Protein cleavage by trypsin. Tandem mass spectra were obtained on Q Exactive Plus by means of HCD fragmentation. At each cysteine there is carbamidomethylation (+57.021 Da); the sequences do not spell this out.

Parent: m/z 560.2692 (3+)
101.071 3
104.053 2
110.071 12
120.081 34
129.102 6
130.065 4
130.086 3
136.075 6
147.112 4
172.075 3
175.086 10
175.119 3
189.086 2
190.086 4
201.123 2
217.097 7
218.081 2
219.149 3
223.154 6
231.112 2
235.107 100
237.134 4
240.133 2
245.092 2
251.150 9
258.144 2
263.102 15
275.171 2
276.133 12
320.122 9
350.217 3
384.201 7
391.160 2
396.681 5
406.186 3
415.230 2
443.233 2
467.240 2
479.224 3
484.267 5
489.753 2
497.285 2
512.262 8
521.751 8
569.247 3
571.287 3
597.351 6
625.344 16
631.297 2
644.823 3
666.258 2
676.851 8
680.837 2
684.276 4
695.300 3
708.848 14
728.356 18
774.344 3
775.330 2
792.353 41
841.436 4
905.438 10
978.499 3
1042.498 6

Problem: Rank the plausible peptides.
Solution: DFGAFVHLPSEGM[+15.9949]QK [99%]

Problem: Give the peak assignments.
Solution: immonium Q (101.071), immonium M (104.053), immonium H (110.071), immonium F (120.081), y1-18 (129.102), y1-17 (130.086), y1 (147.112), internal HL-28 (223.154), a2 (235.107), internal VH (237.134), b2-18 (245.092), internal HL (251.150), y2-17 (258.144), b2 (263.102), y2 (275.171), internal FGA (276.133), b3 (320.122), internal VHL (350.217), internal FVH (384.201), b4 (391.160), y7(2+) (396.681), y4-64 (415.230), y4 (479.224), y9-64(2+) (489.753), internal FVHL (497.285), y9(2+) (521.751), y10(2+) (571.287), y11(2+) (644.823), y13-64(2+) (676.851), y6 (695.300), y13(2+) (708.848), y7-64 (728.356), y7-17 (775.330), y7 (792.353), y8-64 (841.436), y8 (905.438), y9-64 (978.499), y9 (1042.498)

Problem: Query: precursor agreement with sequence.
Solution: Referenced to the computed m/z of 560.2680, the error is +2.2 ppm.